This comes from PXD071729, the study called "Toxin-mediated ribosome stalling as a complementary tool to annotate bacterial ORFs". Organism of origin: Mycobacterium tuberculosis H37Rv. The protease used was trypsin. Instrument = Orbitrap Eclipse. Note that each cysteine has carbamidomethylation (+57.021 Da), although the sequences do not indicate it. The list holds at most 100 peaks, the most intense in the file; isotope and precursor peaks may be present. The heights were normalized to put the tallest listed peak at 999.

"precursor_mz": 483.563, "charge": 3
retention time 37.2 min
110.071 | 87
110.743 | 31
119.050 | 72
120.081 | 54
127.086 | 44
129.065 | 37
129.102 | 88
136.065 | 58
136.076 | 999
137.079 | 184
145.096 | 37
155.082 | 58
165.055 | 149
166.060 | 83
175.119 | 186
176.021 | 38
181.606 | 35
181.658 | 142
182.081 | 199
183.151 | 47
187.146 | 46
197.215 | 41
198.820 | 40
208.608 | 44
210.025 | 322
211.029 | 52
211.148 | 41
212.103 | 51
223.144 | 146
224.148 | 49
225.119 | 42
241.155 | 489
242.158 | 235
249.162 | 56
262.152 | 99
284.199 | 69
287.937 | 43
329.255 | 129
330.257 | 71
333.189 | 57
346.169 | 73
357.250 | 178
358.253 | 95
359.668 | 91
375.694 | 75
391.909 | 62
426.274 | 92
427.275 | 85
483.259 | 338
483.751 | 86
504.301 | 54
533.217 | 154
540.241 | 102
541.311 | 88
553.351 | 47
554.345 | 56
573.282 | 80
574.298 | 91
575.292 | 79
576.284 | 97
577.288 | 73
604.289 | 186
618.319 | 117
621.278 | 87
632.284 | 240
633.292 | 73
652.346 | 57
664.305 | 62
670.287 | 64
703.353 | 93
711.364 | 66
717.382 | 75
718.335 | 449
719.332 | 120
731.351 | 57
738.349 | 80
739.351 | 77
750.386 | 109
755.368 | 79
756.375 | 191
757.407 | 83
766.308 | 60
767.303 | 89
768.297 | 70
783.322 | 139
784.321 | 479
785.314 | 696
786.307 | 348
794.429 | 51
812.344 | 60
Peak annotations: 718.335 -> y7 | 632.284 -> b5 | 604.289 -> a5 | 175.119 -> y1 | 533.217 -> b4 | 719.332 -> y7 13C | 703.353 -> a6 | 359.668 -> y7^2+ | 621.278 -> y6 | 633.292 -> b5 13C | 731.351 -> b6
Candidates, best first:
#1 DRTCVVPGCGATR, probability 0.90
Formula: C56H97N21O20S2
Calculated monoisotopic mass: 1447.6660 Da
Explained intensity: 16%
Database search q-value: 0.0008
Precursor neutral mass: 1447.667 Da
Residues whose order the peaks leave open: D1-C4, G8-T12